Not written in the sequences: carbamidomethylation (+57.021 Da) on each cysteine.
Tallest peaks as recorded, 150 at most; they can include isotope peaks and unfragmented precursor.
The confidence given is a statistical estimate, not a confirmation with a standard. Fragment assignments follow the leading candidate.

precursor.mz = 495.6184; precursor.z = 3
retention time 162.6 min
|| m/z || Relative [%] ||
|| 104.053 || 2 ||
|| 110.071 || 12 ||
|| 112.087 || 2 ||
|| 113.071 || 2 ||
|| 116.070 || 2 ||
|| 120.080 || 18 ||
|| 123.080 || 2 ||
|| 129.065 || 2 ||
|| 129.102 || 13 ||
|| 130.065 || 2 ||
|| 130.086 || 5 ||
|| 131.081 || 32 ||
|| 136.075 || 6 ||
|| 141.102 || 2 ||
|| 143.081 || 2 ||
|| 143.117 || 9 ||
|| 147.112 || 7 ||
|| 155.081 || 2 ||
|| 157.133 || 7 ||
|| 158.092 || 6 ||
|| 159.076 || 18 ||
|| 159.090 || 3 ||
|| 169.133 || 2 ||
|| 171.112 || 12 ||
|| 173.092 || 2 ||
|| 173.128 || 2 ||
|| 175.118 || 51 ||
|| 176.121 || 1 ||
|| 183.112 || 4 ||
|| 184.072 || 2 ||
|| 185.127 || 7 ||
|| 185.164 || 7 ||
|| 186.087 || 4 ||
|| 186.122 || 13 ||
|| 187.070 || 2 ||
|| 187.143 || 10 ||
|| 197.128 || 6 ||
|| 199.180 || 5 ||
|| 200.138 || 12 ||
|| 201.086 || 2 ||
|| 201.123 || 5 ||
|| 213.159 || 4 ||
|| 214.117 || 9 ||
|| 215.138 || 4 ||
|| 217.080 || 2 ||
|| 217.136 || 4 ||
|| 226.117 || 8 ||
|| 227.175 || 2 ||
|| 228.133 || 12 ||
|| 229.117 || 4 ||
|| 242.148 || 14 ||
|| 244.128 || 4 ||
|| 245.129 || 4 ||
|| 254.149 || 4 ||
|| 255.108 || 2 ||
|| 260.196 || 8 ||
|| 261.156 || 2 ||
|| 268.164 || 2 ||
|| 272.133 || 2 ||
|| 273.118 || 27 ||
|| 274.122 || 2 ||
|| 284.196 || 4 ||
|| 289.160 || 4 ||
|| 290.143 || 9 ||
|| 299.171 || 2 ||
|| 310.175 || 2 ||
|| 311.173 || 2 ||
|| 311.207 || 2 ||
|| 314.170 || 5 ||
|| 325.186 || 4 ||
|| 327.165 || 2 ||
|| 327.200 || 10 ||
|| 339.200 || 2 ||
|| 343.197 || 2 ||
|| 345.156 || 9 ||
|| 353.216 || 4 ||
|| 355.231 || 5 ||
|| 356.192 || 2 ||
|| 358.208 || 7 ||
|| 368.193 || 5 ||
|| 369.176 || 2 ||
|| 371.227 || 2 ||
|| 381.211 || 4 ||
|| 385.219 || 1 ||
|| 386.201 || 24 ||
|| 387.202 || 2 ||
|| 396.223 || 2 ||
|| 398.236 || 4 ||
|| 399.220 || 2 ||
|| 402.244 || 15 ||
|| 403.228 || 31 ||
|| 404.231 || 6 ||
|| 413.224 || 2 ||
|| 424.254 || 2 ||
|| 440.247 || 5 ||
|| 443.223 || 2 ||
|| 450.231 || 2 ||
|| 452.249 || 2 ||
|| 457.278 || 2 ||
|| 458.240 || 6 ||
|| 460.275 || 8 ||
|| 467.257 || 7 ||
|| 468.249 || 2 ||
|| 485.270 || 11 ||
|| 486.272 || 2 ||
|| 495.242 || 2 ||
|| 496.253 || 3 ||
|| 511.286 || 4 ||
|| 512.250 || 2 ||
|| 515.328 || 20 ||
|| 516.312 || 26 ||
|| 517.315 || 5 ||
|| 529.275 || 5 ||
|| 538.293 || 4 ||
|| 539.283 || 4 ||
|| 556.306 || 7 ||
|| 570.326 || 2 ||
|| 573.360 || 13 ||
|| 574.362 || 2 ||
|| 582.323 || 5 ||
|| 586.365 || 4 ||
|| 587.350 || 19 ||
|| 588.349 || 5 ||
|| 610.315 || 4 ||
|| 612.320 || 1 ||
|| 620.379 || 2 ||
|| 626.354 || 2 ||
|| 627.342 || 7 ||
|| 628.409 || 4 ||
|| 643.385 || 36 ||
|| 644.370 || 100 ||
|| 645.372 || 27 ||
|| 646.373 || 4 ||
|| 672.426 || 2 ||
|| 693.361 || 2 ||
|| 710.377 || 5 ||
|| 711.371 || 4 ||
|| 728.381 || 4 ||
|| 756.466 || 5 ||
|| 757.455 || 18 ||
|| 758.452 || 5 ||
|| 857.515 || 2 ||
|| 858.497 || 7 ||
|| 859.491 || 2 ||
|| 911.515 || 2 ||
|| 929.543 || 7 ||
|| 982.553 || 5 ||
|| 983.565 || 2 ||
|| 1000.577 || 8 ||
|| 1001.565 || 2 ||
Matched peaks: 175.118 y1, 290.143 y2, 403.228 y3, 516.312 y4, 587.350 y5, 644.370 y6, 757.455 y7, 858.497 y8, 929.543 y9, 1000.577 y10, 159.076 b2, 273.118 b3, 386.201 b4, 485.270 b5, 556.306 b6, 627.342 b7, 158.092 y1-NH3, 272.133 y2-H2O, 385.219 y3-H2O, 570.326 y5-NH3, 255.108 b3-H2O, 368.193 b4-H2O, 369.176 b4-NH3, 467.257 b5-H2O, 538.293 b6-H2O, 539.283 b6-NH3, 610.315 b7-NH3, 710.377 b8-H2O, 131.081 a2, 358.208 a4, 457.278 a5, 129.065 int(GA), 143.081 int(AA), 143.117 int(VA-CO), 155.081 int(AT-H2O), 157.133 int(AI-CO), 171.112 int(VA), 173.092 int(AT), 185.127 int(AI), 185.164 int(LV-CO), 186.087 int(AN), 187.143 int(TL-CO), 197.128 int(TL-H2O), 199.180 int(IL-CO), 200.138 int(NL-CO), 201.123 int(LN[Deamidated]-CO), 213.159 int(LV), 215.138 int(TL), 226.117 int(AAT-H2O), 227.175 int(IL), 228.133 int(NL), 229.117 int(LN[Deamidated]), 242.148 int(VAA), 244.128 int(AAT), 284.196 int(LVA), 299.171 int(ANL), 327.200 int(NLV), 343.197 int(VAAT), 355.231 int(LVAA), 398.236 int(ANLV), 112.087 R-NH3 immonium, 176.121 y1 M+1, 274.122 b3 M+1, 387.202 b4 M+1, 404.231 y3 M+1, 486.272 b5 M+1, 517.315 y4 M+1, 588.349 y5 M+1, 645.372 y6 M+1, 646.373 y6 M+2, 758.452 y7 M+1
Sequence: SANLVAATLGAILN[Deamidated]R (95%)
PTMs: deamidation on N14; Monoisotopic mass: 1483.8358 Da; Precursor mass error: -1.7 ppm; Explained intensity: 65%; Protein match: Hexokinase-1 (Hk1, P17710); Location: 438-452; Protein's organism: Mus musculus; Order taken from the database: S1-A2

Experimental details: The sample was obtained from Mus musculus. Experimental condition: genotype: wild type. Peptides were produced with trypsin as the protease. Instrument used: Q Exactive Plus. Fragmentation used: HCD.